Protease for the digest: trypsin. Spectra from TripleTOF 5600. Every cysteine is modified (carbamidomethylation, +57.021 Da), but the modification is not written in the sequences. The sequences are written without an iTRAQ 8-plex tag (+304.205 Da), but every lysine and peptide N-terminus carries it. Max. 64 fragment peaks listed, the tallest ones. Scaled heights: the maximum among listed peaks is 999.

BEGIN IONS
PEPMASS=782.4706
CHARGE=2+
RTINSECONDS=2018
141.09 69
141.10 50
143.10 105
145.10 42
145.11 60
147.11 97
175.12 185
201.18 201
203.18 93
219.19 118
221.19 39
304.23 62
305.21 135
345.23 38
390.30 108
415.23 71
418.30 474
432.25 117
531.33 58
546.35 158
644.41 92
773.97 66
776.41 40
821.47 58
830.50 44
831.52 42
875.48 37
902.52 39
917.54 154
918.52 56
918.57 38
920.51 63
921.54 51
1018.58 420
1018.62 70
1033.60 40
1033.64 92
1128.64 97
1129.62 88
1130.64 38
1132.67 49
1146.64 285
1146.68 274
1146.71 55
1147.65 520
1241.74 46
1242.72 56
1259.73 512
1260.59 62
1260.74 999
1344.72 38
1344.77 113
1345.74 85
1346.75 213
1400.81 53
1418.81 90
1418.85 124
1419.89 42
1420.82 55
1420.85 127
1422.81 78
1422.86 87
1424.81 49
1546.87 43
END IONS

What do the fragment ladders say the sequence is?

Precursor m/z = 782.4706, charge = 2+, neutral mass = 1562.927 Da.

y series read C-terminus first; origin at water plus a proton (19.018):
y1 175.12: +156.10 = R
y3 345.23: +170.11 = tentatively A + V, or G + L/I, order unknown
y4 432.25: +87.02 = S
y5 531.33: +99.08 = V
y6 644.41: +113.08 = L/I
y? 830.50: +186.09 = tentatively W, or S + V, order unknown
y? 917.54: +87.04 = S
y? 1018.58: +101.04 = T
y? 1146.64: +128.06 = Q
Delta mass, final y ion to intact peptide (MH+): 417.29 = L/I with the terminal +304.21

b ions, from the N-terminus, starting at a proton (1.007):
b1 418.30: +417.29 = L/I with the terminal +304.21
b2 546.35: +128.05 = Q
b? 821.47: +275.12 = tentatively F + Q, order unknown
b? 1033.60: +212.13 = an open gap
b? 1132.67: +99.07 = V

Given the precursor mass, the b ion at 821.47 and the y ion at 830.50 break bonds that are 87.03 apart: S
Given the precursor mass, the b ion at 821.47 and the y ion at 644.41 break bonds that are 99.06 apart: V

Reading, N- to C-terminus: LQTSSVLVS{170.11}R (unresolved stretches are given as masses). L is written for L/I.

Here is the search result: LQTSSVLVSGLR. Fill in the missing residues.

170.11 Da is GL, whose residues add up to 170.106.
Calculated mass 1562.930 Da; observed 1562.927 Da.

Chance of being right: 99%
Peak annotations: 175.12: y1+, 345.23: y3+, 432.25: y4+, 531.33: y5+, 644.41: y6+, 830.50: y8+, 917.54: y9+, 1018.58: y10+, 1146.64: y11+, 418.30: b1+, 546.35: b2+, 821.47: b5+, 1033.60: b7+, 1132.67: b8+, 415.23: y4-NH3+, 1128.64: y11-H2O+, 1129.62: y11-NH3+, 902.52: b6-H2O+, 1259.73: b10-NH3+, 390.30: a1+, 773.97: prec-NH3++